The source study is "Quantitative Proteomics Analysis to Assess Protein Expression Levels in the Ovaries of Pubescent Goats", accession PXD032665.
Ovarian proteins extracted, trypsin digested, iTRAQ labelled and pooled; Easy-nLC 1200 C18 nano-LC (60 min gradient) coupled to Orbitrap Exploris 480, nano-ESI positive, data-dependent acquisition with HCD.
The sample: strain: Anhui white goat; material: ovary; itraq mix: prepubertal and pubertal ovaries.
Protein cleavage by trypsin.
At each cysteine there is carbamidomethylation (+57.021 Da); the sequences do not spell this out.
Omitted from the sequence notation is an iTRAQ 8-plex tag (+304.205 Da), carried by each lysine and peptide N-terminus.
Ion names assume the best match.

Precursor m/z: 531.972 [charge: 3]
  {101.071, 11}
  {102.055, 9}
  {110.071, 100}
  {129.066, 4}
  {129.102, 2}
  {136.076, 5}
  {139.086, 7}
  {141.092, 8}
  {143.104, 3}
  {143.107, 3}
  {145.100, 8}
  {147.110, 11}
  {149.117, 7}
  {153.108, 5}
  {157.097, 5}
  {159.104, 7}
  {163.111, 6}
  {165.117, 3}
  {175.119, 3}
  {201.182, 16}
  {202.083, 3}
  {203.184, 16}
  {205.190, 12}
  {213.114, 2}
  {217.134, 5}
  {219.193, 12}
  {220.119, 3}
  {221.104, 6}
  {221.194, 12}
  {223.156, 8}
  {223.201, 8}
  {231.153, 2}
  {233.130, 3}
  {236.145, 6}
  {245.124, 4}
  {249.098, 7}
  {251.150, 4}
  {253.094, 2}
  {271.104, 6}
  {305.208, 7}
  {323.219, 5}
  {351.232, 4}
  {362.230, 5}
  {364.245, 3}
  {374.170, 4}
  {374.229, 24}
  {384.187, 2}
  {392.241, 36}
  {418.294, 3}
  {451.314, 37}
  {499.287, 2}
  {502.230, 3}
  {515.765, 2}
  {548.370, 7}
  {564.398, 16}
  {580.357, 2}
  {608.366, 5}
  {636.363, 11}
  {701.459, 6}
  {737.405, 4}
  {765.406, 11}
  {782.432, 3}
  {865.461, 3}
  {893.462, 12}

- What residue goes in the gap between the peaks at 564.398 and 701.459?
  The spacing of 137.061 matches histidine (H), whose residue mass is 137.059.

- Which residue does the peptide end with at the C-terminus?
  K (lysine).

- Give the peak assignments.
  451.314: y1 | 564.398: y2 | 701.459: y3 | 351.232: y3++ | 392.241: b1 | 636.363: b3 | 765.406: b4 | 893.462: b5 | 515.765: b6++ | 364.245: a1 | 608.366: a3 | 737.405: a4 | 223.156: internal HI-CO | 251.150: internal HI | 374.170: internal PFE | 502.230: internal PFEQ | 101.071: imm. Q | 102.055: imm. E | 110.071: imm. H

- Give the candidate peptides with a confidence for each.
  SPFEQHIK
Confidence in the match: strong, 90%

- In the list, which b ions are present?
  b1, b3, b4, b5 and b6.

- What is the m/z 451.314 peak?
  m/z 451.314 is labelled y1, which refers to the last residue (K), charge 1+.

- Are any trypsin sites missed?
  None present.